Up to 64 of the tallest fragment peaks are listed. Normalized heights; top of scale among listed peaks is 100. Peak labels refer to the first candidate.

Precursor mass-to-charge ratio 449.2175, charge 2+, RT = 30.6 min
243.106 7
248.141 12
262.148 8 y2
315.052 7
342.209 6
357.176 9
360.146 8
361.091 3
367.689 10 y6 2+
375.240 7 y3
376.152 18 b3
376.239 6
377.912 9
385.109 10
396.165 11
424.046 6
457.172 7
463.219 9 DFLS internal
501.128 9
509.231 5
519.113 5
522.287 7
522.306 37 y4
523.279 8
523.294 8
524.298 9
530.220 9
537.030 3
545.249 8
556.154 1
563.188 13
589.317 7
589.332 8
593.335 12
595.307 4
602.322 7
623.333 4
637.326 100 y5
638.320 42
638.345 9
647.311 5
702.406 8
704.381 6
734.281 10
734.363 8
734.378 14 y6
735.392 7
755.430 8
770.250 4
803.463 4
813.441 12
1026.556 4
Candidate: YPDFLSR
ID confidence: 90%
Theoretical neutral mass: 896.4392 Da
Mass error: -20.9 ppm
Bond coverage: 5 of 6
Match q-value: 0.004
Measured neutral mass: 896.420 Da

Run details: Conditions of this sample: organism: Macaca fascicularis; material: sperm. Enzymatic digestion was performed using trypsin. Analysis was carried out on timsTOF Pro.